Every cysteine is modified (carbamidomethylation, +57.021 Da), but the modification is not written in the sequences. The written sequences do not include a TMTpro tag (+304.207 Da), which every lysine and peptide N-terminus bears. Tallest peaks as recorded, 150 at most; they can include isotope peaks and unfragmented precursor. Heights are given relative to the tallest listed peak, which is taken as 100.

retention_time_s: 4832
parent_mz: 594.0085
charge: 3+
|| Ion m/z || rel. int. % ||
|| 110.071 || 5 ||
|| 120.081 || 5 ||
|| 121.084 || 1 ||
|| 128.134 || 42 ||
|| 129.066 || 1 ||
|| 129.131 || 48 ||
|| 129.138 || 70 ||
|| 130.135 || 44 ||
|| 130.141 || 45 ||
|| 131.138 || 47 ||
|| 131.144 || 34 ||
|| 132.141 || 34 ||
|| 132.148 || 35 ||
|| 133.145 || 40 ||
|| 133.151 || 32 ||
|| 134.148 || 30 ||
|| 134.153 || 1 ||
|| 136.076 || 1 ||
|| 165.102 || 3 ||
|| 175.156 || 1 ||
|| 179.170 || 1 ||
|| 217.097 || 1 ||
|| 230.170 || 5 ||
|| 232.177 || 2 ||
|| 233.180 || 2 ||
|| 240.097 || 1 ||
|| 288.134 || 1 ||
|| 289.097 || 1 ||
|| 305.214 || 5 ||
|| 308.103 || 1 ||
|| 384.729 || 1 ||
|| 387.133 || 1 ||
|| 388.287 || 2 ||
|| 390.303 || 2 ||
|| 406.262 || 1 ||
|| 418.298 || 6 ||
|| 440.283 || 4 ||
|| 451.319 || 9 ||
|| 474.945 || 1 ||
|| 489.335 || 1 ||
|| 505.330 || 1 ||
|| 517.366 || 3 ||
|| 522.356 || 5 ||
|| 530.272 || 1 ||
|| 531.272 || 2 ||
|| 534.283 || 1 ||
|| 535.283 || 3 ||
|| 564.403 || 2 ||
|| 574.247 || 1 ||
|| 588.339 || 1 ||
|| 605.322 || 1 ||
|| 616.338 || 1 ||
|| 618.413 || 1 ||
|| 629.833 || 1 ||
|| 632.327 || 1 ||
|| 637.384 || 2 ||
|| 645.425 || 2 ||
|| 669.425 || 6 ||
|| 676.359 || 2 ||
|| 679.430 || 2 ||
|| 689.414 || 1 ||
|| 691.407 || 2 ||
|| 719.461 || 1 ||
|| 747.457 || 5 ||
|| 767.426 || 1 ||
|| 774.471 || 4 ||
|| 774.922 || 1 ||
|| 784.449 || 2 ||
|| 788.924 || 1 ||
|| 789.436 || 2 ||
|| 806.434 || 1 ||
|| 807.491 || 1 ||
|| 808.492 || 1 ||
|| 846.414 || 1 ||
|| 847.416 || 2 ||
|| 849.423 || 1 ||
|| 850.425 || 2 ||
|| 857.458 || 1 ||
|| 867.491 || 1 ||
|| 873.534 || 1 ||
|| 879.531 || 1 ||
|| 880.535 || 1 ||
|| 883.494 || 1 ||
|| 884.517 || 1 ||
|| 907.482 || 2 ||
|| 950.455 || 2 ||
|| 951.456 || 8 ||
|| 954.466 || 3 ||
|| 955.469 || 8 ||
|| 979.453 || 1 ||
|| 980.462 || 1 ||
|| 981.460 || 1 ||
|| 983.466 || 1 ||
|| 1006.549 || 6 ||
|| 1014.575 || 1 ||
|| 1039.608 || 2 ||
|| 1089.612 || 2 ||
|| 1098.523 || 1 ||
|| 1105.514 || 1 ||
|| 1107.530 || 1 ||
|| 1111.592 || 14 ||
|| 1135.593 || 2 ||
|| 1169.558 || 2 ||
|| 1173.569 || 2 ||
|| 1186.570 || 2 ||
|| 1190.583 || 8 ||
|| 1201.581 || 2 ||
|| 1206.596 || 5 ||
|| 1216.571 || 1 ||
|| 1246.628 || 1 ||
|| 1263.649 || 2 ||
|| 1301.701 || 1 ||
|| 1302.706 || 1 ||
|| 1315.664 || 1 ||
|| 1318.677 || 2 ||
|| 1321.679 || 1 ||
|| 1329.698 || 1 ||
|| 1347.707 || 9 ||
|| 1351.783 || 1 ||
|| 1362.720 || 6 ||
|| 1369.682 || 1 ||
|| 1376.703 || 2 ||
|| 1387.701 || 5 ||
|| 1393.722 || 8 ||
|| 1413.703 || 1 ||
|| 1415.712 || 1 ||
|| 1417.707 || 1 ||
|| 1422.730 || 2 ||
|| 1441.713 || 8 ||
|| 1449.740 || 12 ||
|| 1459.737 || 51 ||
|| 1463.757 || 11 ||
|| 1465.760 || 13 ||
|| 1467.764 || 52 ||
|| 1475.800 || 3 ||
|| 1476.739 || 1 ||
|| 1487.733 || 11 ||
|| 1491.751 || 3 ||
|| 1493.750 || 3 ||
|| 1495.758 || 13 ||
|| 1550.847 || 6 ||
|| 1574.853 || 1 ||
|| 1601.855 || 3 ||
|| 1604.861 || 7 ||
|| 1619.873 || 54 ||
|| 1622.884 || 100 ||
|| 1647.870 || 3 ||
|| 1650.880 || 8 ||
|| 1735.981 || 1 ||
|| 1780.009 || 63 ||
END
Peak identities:
| m/z | ion |
|---|---|
| 451.32 | y1 |
| 522.36 | y2 |
| 669.43 | y3 |
| 806.43 | y4 |
| 907.48 | y5 |
| 1006.55 | y6 |
| 1135.59 | y7 |
| 1263.65 | y8 |
| 632.33 | y8++ |
| 1362.72 | y9 |
| 418.30 | b1 |
| 517.37 | b2 |
| 645.43 | b3 |
| 774.47 | b4 |
| 873.53 | b5 |
| 1111.59 | b7 |
| 1329.70 | b9 |
| 505.33 | y2-NH3 |
| 1246.63 | y8-NH3 |
| 390.30 | a1 |
| 1301.70 | a9 |
| 1780.01 | parent |
| 120.08 | F immonium |
| 305.21 | intact tag |
| 128.13 | reporter ion |
| 129.13 | reporter ion |
| 129.14 | reporter ion |
| 130.14 | reporter ion |
| 130.14 | reporter ion |
| 131.14 | reporter ion |
| 131.14 | reporter ion |
| 132.14 | reporter ion |
| 132.15 | reporter ion |
| 133.15 | reporter ion |
| 133.15 | reporter ion |
| 134.15 | reporter ion |
| 134.15 | reporter ion |
| 121.08 | F immonium 13C |
| 1302.71 | a9 13C |
Top hit: LVQEVTDFAK, carrying a sodium ion in place of a proton (+21.982 Da) at an undetermined site
Conf.: low, 40%
Competing matches: none in contention

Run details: The sample was sourced from Rattus norvegicus. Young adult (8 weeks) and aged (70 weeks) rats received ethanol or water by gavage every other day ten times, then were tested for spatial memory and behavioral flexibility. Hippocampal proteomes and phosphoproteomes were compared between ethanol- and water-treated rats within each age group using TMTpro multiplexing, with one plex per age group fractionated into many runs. The sample: material: hippocampus; time: aged (70 weeks old at start); tmt mix: ethanol gavage and water gavage rats; fraction: 17. The peptides come from proteins digested with trypsin. Acquisition instrument: Q Exactive HF.